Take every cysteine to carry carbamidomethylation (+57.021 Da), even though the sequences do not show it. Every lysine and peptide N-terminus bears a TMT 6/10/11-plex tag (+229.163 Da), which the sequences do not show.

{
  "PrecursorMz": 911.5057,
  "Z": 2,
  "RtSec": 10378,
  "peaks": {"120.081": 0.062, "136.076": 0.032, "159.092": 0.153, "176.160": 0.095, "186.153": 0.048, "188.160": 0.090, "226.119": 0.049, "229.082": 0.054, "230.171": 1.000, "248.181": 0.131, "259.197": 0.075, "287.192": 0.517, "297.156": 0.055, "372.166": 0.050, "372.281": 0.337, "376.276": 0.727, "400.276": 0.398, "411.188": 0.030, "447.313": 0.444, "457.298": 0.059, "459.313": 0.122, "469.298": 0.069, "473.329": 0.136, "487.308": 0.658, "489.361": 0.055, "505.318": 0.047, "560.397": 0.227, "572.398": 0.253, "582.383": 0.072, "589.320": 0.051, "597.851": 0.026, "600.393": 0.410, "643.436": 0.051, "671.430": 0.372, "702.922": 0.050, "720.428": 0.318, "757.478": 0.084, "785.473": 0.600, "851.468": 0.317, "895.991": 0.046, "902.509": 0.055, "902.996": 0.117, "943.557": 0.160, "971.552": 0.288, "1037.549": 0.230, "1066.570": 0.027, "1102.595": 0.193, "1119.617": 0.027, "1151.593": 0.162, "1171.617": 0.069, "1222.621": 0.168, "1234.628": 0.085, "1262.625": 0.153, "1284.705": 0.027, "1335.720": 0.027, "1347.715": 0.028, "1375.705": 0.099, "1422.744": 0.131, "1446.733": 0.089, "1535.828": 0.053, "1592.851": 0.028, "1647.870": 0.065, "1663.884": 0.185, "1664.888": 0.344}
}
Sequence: GISLANWMCLAK, 0.99
Modified residues: only the fixed ones
Molecular formula: C76[13C]8H138N18[15N]2O20S2
Precursor error: -4.3 ppm
Bonds covered: 11 of 11
Protein: Lysozyme C (LYZ, P61626)
Residues: 40-51
Protein's organism: Homo sapiens
Order not shown by the fragments: none
Fragment matches: [(159.092, "immonium W"), (230.171, "tag ion"), (259.197, "a1"), (287.192, "b1"), (372.166, "int(ANW)"), (372.281, "a2"), (376.276, "y1"), (400.276, "b2"), (447.313, "y2"), (459.313, "a3"), (469.298, "b3-H2O"), (487.308, "b3"), (560.397, "y3"), (572.398, "a4"), (582.383, "b4-H2O"), (600.393, "b4"), (643.436, "a5"), (671.430, "b5"), (720.428, "y4"), (757.478, "a6"), (785.473, "b6"), (851.468, "y5"), (902.509, "parent-H2O++"), (902.996, "parent-NH3++"), (943.557, "a7"), (971.552, "b7"), (1037.549, "y6"), (1102.595, "b8"), (1151.593, "y7"), (1222.621, "y8"), (1234.628, "a9"), (1262.625, "b9"), (1335.720, "y9"), (1347.715, "a10"), (1375.705, "b10"), (1422.744, "y10"), (1446.733, "b11"), (1535.828, "y11")]

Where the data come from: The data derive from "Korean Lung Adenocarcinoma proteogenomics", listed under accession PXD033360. Biological source: Homo sapiens. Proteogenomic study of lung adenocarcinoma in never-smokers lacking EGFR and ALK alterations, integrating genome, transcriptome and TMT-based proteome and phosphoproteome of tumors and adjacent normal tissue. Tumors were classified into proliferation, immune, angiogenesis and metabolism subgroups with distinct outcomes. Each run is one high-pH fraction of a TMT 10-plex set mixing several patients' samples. Sample details: material: lung tissue; clinical group: never-smoker lung adenocarcinoma without EGFR or ALK alteration; extract: tryptic peptides, high-pH reversed-phase fraction, global proteome; fraction: 8. Enzyme: trypsin. MS instrument: Q Exactive | fragmentation: HCD.